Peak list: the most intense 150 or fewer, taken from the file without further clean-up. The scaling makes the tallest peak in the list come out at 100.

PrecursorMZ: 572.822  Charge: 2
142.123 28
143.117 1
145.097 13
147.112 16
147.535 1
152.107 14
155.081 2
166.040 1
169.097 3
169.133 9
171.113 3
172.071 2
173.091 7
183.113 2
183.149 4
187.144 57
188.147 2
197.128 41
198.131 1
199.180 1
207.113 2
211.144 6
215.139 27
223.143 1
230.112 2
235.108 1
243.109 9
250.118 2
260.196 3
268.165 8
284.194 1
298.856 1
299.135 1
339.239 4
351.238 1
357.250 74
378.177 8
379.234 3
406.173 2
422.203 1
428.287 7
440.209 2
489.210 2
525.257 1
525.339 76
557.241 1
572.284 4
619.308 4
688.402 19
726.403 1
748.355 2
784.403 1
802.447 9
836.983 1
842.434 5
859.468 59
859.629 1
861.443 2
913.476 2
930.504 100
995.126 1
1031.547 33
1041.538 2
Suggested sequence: LTAGNYPAPLK
Match probability: 99%
Modifications: none; Elemental formula: C53H85N13O15; Theoretical neutral mass: 1143.6288 Da; Matched intensity: 85%; Bond coverage: 10 of 10; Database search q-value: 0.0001; From protein: Trifunctional enzyme subunit alpha, mitochondrial (ech-1.2, Q9GYT0); Protein positions: 312-322; Species: Caenorhabditis elegans; Neutral mass: 1143.629 Da; Residues whose order the peaks leave open: none
Peak identities: 145.097 internal-TA-CO; 147.112 y1+; 155.081 internal-TA-H2O; 169.097 internal-PA; 172.071 internal-GN; 173.091 internal-TA; 183.149 internal-PL-CO; 187.144 a2+; 188.147 a2+ 13C; 197.128 b2-H2O+; 198.131 b2-H2O+ 13C; 211.144 internal-PL; 215.139 b2+; 230.112 internal-TAG; 243.109 internal-AGN; 260.196 y2+; 268.165 b3-H2O+; 339.239 y3-H2O+; 357.250 y3+; 379.234 internal-PAPL; 406.173 internal-AGNY; 428.287 y4+; 440.209 b5-NH3+; 525.339 y5+; 688.402 y6+; 802.447 y7+; 842.434 y8-NH3+; 859.468 y8+; 913.476 y9-NH3+; 930.504 y9+; 1031.547 y10+

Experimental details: Sampled organism(s): Caenorhabditis elegans. Sample conditions: material: whole worm lysate, RNA bait pulldown; time: gravid adult; medium: NGM plates with E. coli HB101. Protease used: trypsin. Acquired on Q Exactive. Charge deconvolution was applied to those fragments whose charge was readable.